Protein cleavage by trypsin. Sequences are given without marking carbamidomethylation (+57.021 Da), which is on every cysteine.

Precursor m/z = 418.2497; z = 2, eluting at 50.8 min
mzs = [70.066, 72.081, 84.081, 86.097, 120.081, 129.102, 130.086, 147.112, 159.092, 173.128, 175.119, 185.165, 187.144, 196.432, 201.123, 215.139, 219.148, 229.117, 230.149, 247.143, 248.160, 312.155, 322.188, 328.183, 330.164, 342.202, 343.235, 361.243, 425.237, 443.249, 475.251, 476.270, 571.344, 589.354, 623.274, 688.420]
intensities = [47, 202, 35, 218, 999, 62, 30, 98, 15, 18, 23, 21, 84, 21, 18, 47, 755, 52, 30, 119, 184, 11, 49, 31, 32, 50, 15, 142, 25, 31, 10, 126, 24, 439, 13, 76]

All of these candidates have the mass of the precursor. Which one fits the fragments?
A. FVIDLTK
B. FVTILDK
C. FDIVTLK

The peptide is FVIDLTK (A). Matches among the b and y ions: 8 for A, 4 for B and 4 for C.

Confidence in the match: 99%
Ion assignments: imm. V (72.081) | imm. K-NH3 (84.081) | imm. L/I (86.097) | imm. F (120.081) | y1-H2O (129.102) | y1-NH3 (130.086) | y1 (147.112) | LT-CO internal (187.144) | ID-CO internal (201.123) | LT internal (215.139) | a2 (219.148) | ID internal (229.117) | y2-H2O (230.149) | b2 (247.143) | y2 (248.160) | DLT-H2O internal (312.155) | VID internal (328.183) | DLT internal (330.164) | IDL internal (342.202) | y3-H2O (343.235) | y3 (361.243) | IDLT internal (443.249) | b4 (475.251) | y4 (476.270) | y5-H2O (571.344) | y5 (589.354) | y6 (688.420)